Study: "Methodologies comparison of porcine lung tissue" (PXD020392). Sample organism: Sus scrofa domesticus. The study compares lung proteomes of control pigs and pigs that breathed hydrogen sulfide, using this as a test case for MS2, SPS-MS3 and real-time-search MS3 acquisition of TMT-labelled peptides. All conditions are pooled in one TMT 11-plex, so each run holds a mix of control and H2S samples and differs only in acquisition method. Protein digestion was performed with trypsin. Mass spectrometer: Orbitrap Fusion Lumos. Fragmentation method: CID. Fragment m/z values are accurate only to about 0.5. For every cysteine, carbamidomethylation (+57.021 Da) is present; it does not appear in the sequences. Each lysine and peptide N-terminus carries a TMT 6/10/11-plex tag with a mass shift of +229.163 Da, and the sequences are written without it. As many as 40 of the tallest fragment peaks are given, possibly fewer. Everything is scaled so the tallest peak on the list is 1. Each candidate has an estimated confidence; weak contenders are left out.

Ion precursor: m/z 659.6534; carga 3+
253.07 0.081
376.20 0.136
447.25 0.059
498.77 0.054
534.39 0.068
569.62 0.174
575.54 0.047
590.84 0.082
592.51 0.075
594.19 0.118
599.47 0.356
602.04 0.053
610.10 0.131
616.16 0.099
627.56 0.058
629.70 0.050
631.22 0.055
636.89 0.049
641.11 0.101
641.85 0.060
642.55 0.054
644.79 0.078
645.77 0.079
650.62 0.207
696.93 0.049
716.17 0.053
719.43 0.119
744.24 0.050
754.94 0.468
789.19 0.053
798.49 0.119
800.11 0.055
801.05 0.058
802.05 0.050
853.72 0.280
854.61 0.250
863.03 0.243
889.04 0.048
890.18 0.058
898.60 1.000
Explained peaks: 253.07 [y2]; 534.39 [b8(2+)]; 590.84 [b9(2+)]; 592.51 [b3]; 719.43 [b11(2+)]; 754.94 [b12(2+)]; 798.49 [b13(2+)]; 863.03 [b14(2+)]; 898.60 [b15(2+)]
Putative peptide: FQSSAVM(ox)ALQEASEAY (confidence 60%)
Precursor neutral mass: 1975.938 Da